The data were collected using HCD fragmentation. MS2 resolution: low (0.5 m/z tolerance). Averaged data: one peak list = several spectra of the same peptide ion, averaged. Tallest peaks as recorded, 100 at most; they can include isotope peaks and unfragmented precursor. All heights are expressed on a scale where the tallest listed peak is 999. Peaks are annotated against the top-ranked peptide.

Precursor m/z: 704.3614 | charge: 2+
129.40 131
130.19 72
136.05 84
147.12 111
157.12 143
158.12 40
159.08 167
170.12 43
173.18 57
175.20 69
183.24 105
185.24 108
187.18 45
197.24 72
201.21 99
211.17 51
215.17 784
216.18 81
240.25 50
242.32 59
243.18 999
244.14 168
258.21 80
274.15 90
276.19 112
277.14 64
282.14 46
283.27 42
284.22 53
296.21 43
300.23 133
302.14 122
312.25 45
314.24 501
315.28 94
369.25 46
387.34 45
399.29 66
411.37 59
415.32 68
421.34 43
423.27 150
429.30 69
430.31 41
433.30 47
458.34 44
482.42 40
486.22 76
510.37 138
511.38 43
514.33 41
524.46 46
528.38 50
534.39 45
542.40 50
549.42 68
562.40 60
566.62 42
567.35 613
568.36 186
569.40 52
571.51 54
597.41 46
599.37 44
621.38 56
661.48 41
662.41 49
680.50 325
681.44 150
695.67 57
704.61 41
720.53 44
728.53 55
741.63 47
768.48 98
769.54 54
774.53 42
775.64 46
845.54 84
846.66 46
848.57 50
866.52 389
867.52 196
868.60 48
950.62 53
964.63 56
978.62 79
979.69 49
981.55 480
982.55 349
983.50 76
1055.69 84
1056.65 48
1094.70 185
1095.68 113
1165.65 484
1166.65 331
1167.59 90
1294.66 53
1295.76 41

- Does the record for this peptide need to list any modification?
  No.

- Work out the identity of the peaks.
  147.12 y1, 276.19 y2, 423.27 y3, 510.37 y4, 567.35 y5, 680.50 y6, 866.52 y7, 981.55 y8, 1094.70 y9, 1165.65 y10, 1294.66 y11, 243.18 b2, 314.24 b3, 542.40 b5, 728.53 b6, 258.21 y2-H2O, 549.42 y5-H2O, 662.41 y6-H2O, 848.57 y7-H2O, 296.21 b3-H2O, 524.46 b5-H2O, 215.17 a2, 399.29 a4, 514.33 a5, 159.08 Imm-W, 511.38 y4 iso1, 568.36 y5 iso1, 681.44 y6 iso1, 867.52 y7 iso1, 982.55 y8 iso1, 1095.68 y9 iso1, 1166.65 y10 iso1, 1295.76 y11 iso1

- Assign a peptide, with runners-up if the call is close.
  LEALDWIGSFEK - very strong